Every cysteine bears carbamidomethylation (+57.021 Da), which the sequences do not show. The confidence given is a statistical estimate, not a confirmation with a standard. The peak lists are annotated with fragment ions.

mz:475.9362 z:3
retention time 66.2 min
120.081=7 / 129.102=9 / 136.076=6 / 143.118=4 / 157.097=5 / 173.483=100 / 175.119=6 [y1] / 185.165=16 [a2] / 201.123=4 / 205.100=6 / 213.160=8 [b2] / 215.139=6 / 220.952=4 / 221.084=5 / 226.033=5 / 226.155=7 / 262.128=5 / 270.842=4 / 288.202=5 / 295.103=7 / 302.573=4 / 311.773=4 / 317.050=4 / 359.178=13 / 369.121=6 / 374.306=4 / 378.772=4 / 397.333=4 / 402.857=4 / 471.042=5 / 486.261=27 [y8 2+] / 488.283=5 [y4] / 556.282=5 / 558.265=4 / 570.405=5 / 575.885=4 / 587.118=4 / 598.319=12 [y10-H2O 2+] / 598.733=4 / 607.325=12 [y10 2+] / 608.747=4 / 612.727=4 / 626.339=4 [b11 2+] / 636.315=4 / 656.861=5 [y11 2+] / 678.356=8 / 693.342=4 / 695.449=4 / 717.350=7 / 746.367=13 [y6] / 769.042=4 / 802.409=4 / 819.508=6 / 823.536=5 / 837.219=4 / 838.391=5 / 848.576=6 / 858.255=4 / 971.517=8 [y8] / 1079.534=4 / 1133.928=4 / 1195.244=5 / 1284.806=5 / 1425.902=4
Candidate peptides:
1. LVELPKEEALER (prob. 0.99)
Chemical formula: C63H108N16O21
Error: -0.5 ppm
Intensity explained: 24%
Cleavages seen: 6 of 11
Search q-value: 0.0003
Protein match: VOC domain-containing protein (CHLRE_17g704350v5, A0A2K3CP74)
Protein positions: 188-199
Taxon: Chlamydomonas reinhardtii
Residues the ladder does not order: E3-L4, P5-K6, A9-E11

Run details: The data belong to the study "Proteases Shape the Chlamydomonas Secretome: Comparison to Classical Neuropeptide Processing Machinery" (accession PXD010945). The analysed material came from Chlamydomonas reinhardtii. The sample: material: soluble secretome of mating gametes; extract: SDS-PAGE gel slice, tryptic digest. Digest: trypsin. The peptide ions were fragmented by HCD; the mass spectrometer was Orbitrap Fusion.